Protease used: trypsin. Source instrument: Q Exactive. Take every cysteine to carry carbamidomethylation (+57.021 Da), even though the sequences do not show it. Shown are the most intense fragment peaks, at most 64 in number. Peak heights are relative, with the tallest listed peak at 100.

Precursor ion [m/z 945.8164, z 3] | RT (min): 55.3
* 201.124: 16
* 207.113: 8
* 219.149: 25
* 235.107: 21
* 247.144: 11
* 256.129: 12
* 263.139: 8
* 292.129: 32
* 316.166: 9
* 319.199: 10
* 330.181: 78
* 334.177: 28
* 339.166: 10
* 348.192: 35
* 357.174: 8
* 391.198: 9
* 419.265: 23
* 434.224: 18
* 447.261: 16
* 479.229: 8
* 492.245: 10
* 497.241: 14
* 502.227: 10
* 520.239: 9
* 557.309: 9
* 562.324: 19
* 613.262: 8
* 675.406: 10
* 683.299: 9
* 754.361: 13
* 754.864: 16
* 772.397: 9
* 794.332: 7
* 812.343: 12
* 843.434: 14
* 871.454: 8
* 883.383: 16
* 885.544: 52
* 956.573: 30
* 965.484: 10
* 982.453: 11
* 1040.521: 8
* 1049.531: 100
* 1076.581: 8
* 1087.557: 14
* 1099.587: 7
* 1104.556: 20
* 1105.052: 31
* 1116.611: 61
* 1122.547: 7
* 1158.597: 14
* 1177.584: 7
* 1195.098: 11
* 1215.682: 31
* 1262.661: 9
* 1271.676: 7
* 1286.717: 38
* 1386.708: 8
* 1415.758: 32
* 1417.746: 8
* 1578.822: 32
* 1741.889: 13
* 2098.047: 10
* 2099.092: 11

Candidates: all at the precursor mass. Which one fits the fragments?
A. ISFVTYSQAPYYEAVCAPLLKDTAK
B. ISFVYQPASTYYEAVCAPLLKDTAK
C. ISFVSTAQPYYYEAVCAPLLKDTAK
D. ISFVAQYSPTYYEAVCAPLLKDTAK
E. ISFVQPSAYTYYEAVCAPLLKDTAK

B - ISFVYQPASTYYEAVCAPLLKDTAK. The b and y ion matches total 17 for A, 20 for B, 17 for C, 17 for D and 17 for E.

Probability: 0.99
Interpreted peaks: 201.124 is b2, 207.113 is int. SF-28, 219.149 is int. FV-28, 235.107 is int. SF, 247.144 is int. FV, 256.129 is int. PAS, 263.139 is int. VY, 292.129 is int. YQ, 316.166 is int. SFV-18, 319.199 is y3, 330.181 is b3-18, 334.177 is int. SFV, 348.192 is b3, 391.198 is int. VYQ, 419.265 is a4, 434.224 is y4, 447.261 is b4, 497.241 is int. SFVY, 520.239 is int. PASTY, 562.324 is y5, 675.406 is y6, 871.454 is y15^2+, 885.544 is y8, 956.573 is y9, 965.484 is y17^2+, 1040.521 is y19-18^2+, 1049.531 is y19^2+, 1099.587 is y10-17, 1104.556 is y20-18^2+, 1105.052 is y20-17^2+, 1116.611 is y10, 1195.098 is y21^2+, 1215.682 is y11, 1286.717 is y12, 1415.758 is y13, 1578.822 is y14, 1741.889 is y15, 2098.047 is y19
Likely interfering peptide: AFSAGADLAMLANTPVEGR, 2+, precursor 945.97. Ions: 557.309 is y5, 772.397 is y7, 843.434 is y8, 1087.557 is y10, 1158.597 is y11, 1271.676 is y12, 1386.708 is y13